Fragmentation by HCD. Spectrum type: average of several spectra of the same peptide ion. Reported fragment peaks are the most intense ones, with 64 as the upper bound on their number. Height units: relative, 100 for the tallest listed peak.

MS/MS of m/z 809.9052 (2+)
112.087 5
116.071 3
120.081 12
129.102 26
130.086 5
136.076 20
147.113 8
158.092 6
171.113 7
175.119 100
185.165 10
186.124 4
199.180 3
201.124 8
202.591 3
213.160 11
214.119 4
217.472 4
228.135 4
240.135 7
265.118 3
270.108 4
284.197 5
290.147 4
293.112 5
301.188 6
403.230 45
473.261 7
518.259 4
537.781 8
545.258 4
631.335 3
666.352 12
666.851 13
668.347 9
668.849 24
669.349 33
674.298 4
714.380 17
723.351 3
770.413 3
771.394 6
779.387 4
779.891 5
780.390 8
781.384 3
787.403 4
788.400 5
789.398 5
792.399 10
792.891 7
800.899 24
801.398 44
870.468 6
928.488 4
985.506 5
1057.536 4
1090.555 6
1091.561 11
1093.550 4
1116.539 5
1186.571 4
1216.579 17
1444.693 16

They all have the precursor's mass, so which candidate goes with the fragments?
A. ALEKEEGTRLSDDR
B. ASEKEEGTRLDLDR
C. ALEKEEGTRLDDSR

The answer is B, ASEKEEGTRLDLDR. Series b and y, matched ions: 3 for A, 12 for B and 2 for C.

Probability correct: 99%
What each peak is: immonium R-NH3 112.087, y1-NH3 158.092, y1 175.119, b3-H2O 270.108, y2 290.147, y3 403.230, y8^2+ 473.261, y4 518.259, y9^2+ 537.781, b5 545.258, y5 631.335, y11^2+ 666.352, y11^2+ iso1 666.851, b6 674.298, y6-NH3 770.413, parent-H2O^2+ 800.899, parent-NH3^2+ 801.398, y7-H2O 870.468, y8-NH3 928.488, y9-NH3 1057.536, y10-NH3 1186.571, b11 1216.579, b13 1444.693